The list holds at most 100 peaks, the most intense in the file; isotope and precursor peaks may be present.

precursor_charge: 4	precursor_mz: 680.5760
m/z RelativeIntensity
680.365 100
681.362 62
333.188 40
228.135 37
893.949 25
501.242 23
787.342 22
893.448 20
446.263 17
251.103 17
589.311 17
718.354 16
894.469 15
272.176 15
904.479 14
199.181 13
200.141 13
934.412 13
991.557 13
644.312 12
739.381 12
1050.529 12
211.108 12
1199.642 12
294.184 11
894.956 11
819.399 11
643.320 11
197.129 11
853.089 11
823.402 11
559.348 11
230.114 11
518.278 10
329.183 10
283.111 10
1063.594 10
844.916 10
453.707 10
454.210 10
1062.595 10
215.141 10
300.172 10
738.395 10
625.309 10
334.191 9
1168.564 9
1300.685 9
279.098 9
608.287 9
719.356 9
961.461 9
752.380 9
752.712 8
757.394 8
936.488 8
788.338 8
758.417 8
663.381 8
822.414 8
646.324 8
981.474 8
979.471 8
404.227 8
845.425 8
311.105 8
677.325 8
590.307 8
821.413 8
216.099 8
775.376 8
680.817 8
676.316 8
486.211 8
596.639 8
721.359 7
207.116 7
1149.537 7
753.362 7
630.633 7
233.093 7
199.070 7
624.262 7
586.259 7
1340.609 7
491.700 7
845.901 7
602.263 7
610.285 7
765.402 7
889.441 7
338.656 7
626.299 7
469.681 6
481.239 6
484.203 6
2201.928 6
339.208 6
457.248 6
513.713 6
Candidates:
#1 YDSVHGQFPC[Carbamidomethyl]EVTHADGFLLIGEK	0.99
Modifications: carbamidomethylation on C10 | Molecular formula: C122H179N31O38S | Theoretical neutral mass: 2718.2748 Da | Precursor error: +0.0 ppm | Explained intensity: 22% | Bond coverage: 12 of 23 | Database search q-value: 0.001 | Order not shown by the fragments: Y1-D2, S3-V4, G6-Q7, C10-V12, D16-L19, I21-K24
Annotated peaks:
a2	251.103
b2	279.098
y4	446.263
y5	559.348
b5	602.263
precursor-NH3++++	676.316
y20+++	752.380
y20+++ iso1	752.712
b7	787.342
b7 iso1	788.338
y15++	844.916
y16++	893.448
y16++ iso1	893.949
b8	934.412
y9	991.557
y19-H2O++	1050.529
y10	1062.595
y10 iso1	1063.594
y21-H2O++	1168.564
y11	1199.642
y12	1300.685

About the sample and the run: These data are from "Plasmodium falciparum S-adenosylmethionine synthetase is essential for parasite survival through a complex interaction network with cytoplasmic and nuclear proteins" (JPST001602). Conditions of this sample: organism: Plasmodium falciparum; strain: NF54; extract: streptavidin pull-down of biotinylated proteins; method: nanoLC-MS/MS Orbitrap Exploris 480 DDA positive mode. The digesting enzyme was trypsin. Ions fragmented via HCD.